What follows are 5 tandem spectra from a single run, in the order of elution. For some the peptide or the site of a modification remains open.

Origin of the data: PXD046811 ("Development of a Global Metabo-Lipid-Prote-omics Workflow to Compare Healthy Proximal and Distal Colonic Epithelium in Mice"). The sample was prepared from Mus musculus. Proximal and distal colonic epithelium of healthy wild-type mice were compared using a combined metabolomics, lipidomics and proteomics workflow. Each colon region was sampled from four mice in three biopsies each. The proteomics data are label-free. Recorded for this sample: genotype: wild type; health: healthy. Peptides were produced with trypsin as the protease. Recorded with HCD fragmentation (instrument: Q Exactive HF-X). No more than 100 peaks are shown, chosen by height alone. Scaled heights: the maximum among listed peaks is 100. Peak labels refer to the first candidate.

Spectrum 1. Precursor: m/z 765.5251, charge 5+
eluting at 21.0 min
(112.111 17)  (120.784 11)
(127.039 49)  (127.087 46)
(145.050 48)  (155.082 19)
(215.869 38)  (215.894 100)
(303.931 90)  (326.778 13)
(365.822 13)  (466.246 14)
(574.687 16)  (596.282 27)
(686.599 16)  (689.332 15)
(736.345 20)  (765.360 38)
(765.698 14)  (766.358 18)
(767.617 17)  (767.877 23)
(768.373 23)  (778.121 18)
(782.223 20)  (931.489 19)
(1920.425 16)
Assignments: no assignments
Leading candidate: no peptide assigned

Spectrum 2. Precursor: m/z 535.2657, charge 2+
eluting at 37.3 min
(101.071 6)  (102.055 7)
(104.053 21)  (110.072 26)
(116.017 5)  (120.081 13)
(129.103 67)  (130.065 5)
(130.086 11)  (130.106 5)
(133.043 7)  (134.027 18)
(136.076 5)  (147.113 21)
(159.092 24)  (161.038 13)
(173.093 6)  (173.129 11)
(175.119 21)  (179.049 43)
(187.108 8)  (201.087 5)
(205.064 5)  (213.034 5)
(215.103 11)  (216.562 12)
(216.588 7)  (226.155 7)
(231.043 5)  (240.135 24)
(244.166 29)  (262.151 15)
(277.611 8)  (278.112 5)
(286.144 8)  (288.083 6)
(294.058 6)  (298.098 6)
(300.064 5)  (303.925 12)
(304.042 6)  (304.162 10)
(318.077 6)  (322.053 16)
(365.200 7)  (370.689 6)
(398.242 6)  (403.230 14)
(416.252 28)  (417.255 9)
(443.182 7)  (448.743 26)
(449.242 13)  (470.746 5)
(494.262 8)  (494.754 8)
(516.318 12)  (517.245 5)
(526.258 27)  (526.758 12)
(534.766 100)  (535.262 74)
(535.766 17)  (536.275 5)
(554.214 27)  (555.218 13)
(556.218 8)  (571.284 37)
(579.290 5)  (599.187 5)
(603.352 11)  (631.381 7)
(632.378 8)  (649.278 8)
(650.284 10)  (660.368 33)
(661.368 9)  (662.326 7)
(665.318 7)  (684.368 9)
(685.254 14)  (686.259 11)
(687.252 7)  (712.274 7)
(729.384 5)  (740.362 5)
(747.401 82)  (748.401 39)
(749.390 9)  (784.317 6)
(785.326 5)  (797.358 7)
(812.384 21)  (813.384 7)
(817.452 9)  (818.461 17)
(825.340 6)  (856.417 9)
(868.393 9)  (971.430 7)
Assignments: no assignments
Leading candidate: unknown
Seems to contain ions of: HC[+57.0215]QQMVWSKPTAK, charge 3, m/z 534.26; its peaks: y_1+ 147.11, b_2+ 298.10, y_4+ 416.25, b_4+ 554.21, y_6+ 631.38, b_5+ 685.25, y_7+ 817.45

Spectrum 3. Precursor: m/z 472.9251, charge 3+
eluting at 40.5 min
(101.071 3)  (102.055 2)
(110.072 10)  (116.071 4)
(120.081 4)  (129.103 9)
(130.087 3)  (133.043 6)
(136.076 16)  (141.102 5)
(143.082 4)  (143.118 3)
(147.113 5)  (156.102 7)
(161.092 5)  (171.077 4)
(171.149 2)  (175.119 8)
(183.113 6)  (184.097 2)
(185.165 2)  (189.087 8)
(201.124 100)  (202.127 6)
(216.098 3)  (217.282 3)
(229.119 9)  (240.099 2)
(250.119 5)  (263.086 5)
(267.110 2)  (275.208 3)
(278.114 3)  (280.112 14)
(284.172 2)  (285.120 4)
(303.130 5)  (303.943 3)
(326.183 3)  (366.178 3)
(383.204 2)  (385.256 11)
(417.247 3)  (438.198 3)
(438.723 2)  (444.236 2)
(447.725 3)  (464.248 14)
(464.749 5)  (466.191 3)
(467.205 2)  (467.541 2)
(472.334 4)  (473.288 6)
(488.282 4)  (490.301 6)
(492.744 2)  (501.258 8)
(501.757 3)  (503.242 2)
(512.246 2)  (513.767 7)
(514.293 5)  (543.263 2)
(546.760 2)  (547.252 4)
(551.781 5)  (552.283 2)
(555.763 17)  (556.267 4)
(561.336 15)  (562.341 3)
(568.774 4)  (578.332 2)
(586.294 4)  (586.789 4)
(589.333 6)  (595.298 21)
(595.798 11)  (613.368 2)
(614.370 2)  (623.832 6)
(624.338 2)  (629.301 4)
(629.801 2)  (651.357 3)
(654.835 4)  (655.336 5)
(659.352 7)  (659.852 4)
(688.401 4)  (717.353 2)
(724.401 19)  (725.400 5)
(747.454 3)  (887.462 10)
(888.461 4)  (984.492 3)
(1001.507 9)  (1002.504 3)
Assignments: no assignments
Leading candidate: none found
Seems to contain ions of: DISTNYYASQKK, charge 3, m/z 473.24; its peaks: y_1+ 147.11, b_2+ 229.12, y_2+ 275.21, y_4+ 490.30, y_5+ 561.34, y_6+ 724.40, y_7+ 887.46, y_8+ 1001.51

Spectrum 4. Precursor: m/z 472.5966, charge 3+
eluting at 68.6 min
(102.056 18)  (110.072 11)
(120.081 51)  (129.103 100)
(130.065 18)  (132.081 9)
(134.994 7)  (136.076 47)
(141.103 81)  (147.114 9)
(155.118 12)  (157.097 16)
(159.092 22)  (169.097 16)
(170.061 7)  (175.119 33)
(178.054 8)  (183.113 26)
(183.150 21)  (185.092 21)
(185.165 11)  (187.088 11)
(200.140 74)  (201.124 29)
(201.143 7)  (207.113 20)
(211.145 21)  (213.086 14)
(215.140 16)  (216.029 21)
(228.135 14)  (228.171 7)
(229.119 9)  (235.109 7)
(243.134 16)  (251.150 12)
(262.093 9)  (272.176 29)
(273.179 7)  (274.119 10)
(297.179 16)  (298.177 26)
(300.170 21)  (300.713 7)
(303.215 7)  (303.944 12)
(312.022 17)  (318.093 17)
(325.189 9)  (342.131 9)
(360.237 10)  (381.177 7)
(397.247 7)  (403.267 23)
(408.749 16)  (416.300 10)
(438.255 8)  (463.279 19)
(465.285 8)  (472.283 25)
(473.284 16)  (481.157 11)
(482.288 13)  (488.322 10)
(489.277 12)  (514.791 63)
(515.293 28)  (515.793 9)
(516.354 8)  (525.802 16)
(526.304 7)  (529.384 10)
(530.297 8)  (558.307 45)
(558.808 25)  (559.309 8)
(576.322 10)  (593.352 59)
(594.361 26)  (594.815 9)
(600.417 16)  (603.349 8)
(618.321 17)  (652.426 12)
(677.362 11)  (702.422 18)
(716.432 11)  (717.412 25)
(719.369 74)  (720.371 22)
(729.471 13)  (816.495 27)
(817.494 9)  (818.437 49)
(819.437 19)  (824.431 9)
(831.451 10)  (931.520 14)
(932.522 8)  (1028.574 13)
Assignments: no assignments
Leading candidate: unassigned
Seems to contain ions of: IWSPLVTEEGKR, charge 3, m/z 472.26; its peaks: y_1+ 175.12, b_2+ 300.17, y_2+ 303.22, y_3+ 360.24, y_4+ 489.28, y_5+ 618.32, y_6+ 719.37, y_7+ 818.44, y_8+ 931.52, y_9+ 1028.57

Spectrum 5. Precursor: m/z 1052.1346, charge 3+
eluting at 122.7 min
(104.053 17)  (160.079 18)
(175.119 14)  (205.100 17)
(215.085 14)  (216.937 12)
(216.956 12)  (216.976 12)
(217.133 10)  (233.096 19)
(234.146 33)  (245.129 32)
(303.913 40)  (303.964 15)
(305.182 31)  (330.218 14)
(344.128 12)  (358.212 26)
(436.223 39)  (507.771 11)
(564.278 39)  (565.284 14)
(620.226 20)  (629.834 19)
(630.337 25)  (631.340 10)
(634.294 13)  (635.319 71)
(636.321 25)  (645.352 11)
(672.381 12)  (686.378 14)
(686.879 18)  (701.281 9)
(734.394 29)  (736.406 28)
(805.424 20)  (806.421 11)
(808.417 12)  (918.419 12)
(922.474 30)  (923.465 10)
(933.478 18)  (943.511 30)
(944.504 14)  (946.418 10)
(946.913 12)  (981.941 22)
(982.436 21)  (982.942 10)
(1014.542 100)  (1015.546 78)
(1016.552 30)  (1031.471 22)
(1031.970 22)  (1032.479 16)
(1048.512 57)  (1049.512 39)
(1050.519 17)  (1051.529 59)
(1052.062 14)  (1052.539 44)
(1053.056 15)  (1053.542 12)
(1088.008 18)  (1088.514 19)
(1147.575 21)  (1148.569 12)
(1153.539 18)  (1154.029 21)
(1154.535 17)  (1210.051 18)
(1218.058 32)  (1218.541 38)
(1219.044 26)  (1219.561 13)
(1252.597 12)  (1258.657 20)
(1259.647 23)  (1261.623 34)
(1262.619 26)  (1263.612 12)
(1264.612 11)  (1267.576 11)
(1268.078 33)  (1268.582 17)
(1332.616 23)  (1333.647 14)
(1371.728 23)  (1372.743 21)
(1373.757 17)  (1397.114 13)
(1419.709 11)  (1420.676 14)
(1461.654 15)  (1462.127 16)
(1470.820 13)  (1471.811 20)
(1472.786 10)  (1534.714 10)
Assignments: no assignments
Leading candidate: no reliable match